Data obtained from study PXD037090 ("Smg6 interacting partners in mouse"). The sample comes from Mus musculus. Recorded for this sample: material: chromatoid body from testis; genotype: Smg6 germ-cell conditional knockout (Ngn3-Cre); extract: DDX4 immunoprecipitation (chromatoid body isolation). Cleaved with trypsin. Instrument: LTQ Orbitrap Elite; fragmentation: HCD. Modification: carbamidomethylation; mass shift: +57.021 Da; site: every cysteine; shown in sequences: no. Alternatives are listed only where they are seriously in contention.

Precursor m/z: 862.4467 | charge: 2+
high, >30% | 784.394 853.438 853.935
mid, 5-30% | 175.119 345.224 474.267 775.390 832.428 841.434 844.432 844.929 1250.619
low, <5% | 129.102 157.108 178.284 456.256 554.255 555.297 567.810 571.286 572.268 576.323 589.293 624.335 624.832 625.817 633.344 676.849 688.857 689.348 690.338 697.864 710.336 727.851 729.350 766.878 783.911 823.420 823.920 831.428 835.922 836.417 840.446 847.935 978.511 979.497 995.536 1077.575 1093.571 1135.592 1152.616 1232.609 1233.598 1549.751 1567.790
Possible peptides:
  LSEENRHLRDEGLR (firm)
Theoretical neutral mass: 1722.8761 Da; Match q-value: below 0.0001; Neutral mass: 1722.879 Da
Ion assignments: 157.11 -> y1-H2O, 175.12 -> y1, 345.22 -> y3, 456.26 -> y4-H2O, 474.27 -> y4, 567.81 -> y9-NH3++, 571.29 -> y5-H2O, 572.27 -> y5-NH3, 576.32 -> y9++, 589.29 -> y5, 624.34 -> y10-H2O++, 624.83 -> y10-NH3++, 625.82 -> b10++, 633.34 -> y10++, 688.86 -> y11-H2O++, 689.35 -> y11-NH3++, 690.34 -> b11++, 697.86 -> y11++, 710.34 -> b12-NH3++, 729.35 -> b6, 766.88 -> b13-NH3++, 775.39 -> b13++, 853.44 -> precursor-H2O++, 853.94 -> precursor-NH3++, 978.51 -> y8-NH3, 979.50 -> b8, 995.54 -> y8, 1135.59 -> b9, 1232.61 -> b10-H2O, 1233.60 -> b10-NH3, 1250.62 -> b10